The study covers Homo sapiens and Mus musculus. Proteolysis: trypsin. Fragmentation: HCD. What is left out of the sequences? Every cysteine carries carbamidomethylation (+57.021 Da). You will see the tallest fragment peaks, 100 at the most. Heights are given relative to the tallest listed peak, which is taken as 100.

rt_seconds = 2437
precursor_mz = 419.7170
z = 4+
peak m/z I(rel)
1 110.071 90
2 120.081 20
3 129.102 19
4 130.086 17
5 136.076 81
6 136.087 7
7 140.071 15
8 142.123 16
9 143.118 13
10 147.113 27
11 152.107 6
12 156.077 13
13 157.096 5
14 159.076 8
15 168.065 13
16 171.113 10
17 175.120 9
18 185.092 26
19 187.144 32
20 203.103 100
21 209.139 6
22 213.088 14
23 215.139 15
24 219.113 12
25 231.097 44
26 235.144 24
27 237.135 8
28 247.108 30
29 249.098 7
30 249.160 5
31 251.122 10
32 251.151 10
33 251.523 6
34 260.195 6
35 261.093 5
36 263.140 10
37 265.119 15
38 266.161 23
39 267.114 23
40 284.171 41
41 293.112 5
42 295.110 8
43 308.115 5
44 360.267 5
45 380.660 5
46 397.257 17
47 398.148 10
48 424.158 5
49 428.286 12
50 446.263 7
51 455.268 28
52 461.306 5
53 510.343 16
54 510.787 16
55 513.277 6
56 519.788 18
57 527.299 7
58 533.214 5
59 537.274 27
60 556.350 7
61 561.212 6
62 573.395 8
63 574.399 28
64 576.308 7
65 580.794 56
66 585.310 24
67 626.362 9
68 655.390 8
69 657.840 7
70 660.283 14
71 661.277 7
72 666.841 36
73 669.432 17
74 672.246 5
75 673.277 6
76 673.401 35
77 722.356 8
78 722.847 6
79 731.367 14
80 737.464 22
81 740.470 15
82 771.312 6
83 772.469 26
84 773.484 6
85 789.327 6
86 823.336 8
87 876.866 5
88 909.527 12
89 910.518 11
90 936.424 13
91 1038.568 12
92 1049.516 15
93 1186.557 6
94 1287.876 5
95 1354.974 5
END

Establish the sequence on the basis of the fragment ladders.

Precursor (4+) at m/z 419.7170: neutral mass 1674.839 Da.

The y ladder begins at 19.018 (water plus a proton) and is read from the C-terminus:
y1 147.113: +128.095 = K
y2 284.171: +137.058 = H
y3 397.257: +113.086 = L/I
y4 510.343: +113.086 = L/I
y5 673.401: +163.058 = Y
y6 772.469: +99.068 = V
y7 909.527: +137.058 = H
y8 1038.568: +129.041 = E
Interval from the last y ion to the full peptide (MH+): 637.28 = a stretch of undetermined residues

Putting the steps together: {637.28}EHVYLLHK. This is not a full sequence. L stands for leucine or isoleucine, which have the same mass.

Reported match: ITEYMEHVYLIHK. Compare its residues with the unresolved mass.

637.28 = ITEYM (calculated 637.278)
Calculated mass 1674.844 Da; observed 1674.839 Da.

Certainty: 99%
Matched peaks: immonium H (110.071), immonium Y (136.076), y2 (284.171), y10 2+ (666.841), y5 (673.401), a2 (187.144), y7 2+ (455.268), y1 (147.113), y6 (772.469), y9 2+ (585.310), y2-H2O (266.161), y1-H2O (129.102), y8 2+ (519.788), y1-NH3 (130.086), y3 (397.257), y8-H2O 2+ (510.787), y4 (510.343), b2 (215.139), y11 2+ (731.367), y7 (909.527), y8 (1038.568), internal MEH (398.148), y11-H2O 2+ (722.356), y9-H2O 2+ (576.308), y10-H2O 2+ (657.840), internal YLIH (527.299), internal YMEH (561.212), internal HVYL (513.277), y11-NH3 2+ (722.847)